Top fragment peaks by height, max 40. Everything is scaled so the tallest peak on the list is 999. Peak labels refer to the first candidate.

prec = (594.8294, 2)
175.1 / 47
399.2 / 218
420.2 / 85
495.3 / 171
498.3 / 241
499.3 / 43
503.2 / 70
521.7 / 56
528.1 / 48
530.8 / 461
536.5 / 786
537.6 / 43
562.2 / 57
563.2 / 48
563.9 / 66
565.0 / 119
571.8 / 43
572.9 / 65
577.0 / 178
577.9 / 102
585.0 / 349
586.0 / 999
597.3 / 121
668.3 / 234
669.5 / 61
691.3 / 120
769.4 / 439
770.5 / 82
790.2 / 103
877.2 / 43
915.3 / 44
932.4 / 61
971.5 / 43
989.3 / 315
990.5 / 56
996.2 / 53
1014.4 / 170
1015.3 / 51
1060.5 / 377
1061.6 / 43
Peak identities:
175.1,y1
399.2,y3
420.2,b4
495.3,y9^2
498.3,y4
499.3,y4+i
503.2,b5-H2O
521.7,y10-H2O^2
530.8,y10^2
586.0,parent-H2O^2
597.3,y5
668.3,y6
669.5,y6+i
691.3,b7
769.4,y7
770.5,y7+i
915.3,y8-NH3
932.4,y8
971.5,y9-H2O
989.3,y9
990.5,y9+i
1014.4,b10
1015.3,b10+i
1060.5,y10
1061.6,y10+i
Candidate sequences: {"KAGYTAVVSHR": "99%"}
Modified residues: none
Chemical formula: C52H85N17O15
Monoisotopic mass: 1187.6411 Da
Bond coverage: 9 of 10

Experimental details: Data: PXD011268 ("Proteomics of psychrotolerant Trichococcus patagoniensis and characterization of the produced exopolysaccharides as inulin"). The sample was prepared from Trichococcus patagoniensis. Recorded for this sample: strain: DSM 18806T; material: cells; treatment: growth at 0 °C; extract: French press lysate, in-gel tryptic digest; fraction: gel slice b. The digestion used trypsin. Instrument = LTQ Orbitrap; fragmentation = CID. Fragment m/z values are accurate only to about 0.5.